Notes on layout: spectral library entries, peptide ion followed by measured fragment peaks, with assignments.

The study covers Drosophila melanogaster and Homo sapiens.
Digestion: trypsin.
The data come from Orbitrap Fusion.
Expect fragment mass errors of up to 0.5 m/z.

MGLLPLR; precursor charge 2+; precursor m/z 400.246
116.05/3;
120.05/4;
129.12/3;
143.09/2;
157.11/4 = y1-18;
158.04/3;
161.06/6 = a2;
175.11/29 = y1;
176.13/2;
183.15/6;
189.05/35 = b2;
190.06/2;
193.26/5;
199.11/7;
211.14/7;
225.10/3;
227.17/2;
228.14/2;
257.05/3;
271.14/5 = y2-17;
284.17/2 = b3-18;
288.18/4 = y2;
302.12/22 = b3;
303.10/4;
325.28/4;
367.18/4 = y3-18;
368.22/29 = y3-17;
369.15/5 = y3-17 M+1;
385.23/73 = y3;
386.18/12 = y3 M+1;
391.51/3;
481.29/5 = y4-17;
498.27/41 = y4;
499.27/10 = y4 M+1;
611.34/20 = y5;
612.36/8 = y5 M+1;
668.32/100 = y6;
669.34/34 = y6 M+1;
678.32/5;
679.21/3
Match probability: 0.99

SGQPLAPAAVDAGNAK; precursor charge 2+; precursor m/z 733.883
120.04/6;
129.06/17 = y1-18;
145.04/11 = b2;
147.04/8 = y1;
162.03/7;
175.11/6;
183.13/15;
187.11/6;
211.11/26;
234.15/6;
245.04/6 = a3;
273.11/8 = b3;
282.11/25;
341.21/7;
443.18/9 = y5-17;
444.19/8;
457.30/19 = y10^2+;
460.17/13 = y5;
483.08/9 = b5;
492.76/15 = y11^2+;
526.13/6 = a6;
554.23/16 = b6;
555.11/6 = b6 M+1;
575.31/10 = y6;
597.86/27 = y13^2+;
652.90/7 = y14-18^2+;
674.19/11 = y7;
675.30/8;
724.20/6;
724.95/9 = precursor-18^2+;
727.77/6;
745.34/9 = y8;
816.25/7 = y9;
913.38/100 = y10;
914.36/40 = y10 M+1;
984.38/26 = y11;
985.47/15 = y11 M+1;
1097.44/6 = y12;
1194.53/17 = y13;
1195.52/12 = y13 M+1
Match probability: 0.99

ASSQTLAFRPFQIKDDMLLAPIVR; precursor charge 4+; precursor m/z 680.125
120.06/23 = imm(F);
129.05/28;
131.11/25 = a2;
159.06/32 = b2;
175.06/27 = y1;
183.12/16;
187.11/19;
199.08/17;
216.09/29;
227.14/16;
228.12/18 = b3-18;
242.75/50 = y4^2+;
278.15/16 = y5^2+;
484.28/100 = y4;
485.29/32 = y4 M+1;
555.25/70 = y5;
556.31/28 = y5 M+1;
603.08/16;
636.31/21 = y11^2+;
668.35/82 = y6;
669.31/37 = y6 M+1;
670.33/17;
687.22/18 = y17^3+;
711.08/44 = y18^3+;
717.97/15;
748.61/81 = y19^3+;
749.35/27;
781.45/31 = y7;
782.25/55 = y20^3+;
783.15/27;
825.28/20;
848.01/21;
853.74/28 = y22^3+;
854.36/35;
877.41/18;
882.80/19 = y23^3+;
912.38/16 = y8;
1066.16/18;
1142.42/18 = y10;
1143.46/20
Match probability: 0.99

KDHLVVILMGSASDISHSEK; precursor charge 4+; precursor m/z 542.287
129.19/20;
169.16/24;
199.24/23;
217.18/26;
283.33/19;
288.27/21;
297.30/21 = b5^2+;
346.64/28 = b6^2+;
347.29/20;
363.22/20 = y3;
380.99/20 = b3;
389.40/22;
403.41/50 = b7^2+;
447.95/27;
451.94/30;
459.88/36 = b8^2+;
487.41/27 = y9^2+;
494.24/19 = b4;
530.58/19 = y10^2+;
550.37/21 = y11-18^2+ or b16-18^3+;
559.42/100 = y11^2+;
587.26/39 = y5;
588.23/18 = y5 M+1;
593.30/39 = b5;
624.93/89 = y12^2+;
625.95/21;
681.44/37 = y13^2+;
692.34/64 = b6;
693.31/35 = b6 M+1;
700.29/25 = y6;
706.40/29;
805.41/56 = b7;
806.37/30 = b7 M+1;
815.26/23 = y7;
902.33/39 = y8;
903.31/23 = y8 M+1;
918.46/23 = b8;
973.33/19 = y9;
1117.41/34 = y11;
1118.37/20 = y11 M+1
Match probability: 0.99

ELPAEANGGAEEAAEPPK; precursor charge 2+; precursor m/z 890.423
141.04/12;
169.07/19;
215.12/12 = a2;
226.08/7;
227.08/12 = y2-17;
243.09/8 = b2;
244.10/16 = y2;
298.10/42;
323.13/7;
341.21/100 = y3;
342.17/16;
369.17/15;
483.05/8;
541.22/7 = y5;
559.45/10;
571.24/8;
612.19/8 = y6;
629.43/14;
642.20/10;
707.79/10;
733.30/8;
760.51/11 = y16-18^2+;
761.25/12;
769.51/78 = y16^2+;
770.24/20;
771.24/10;
793.30/9;
870.21/7 = y8;
886.36/10;
905.27/7;
998.32/9 = y10;
1014.44/8;
1055.40/16 = y11;
1056.37/12 = y11 M+1;
1117.39/26;
1118.38/11;
1169.38/13 = y12;
1170.36/14;
1197.36/7;
1257.59/8
Match probability: 0.99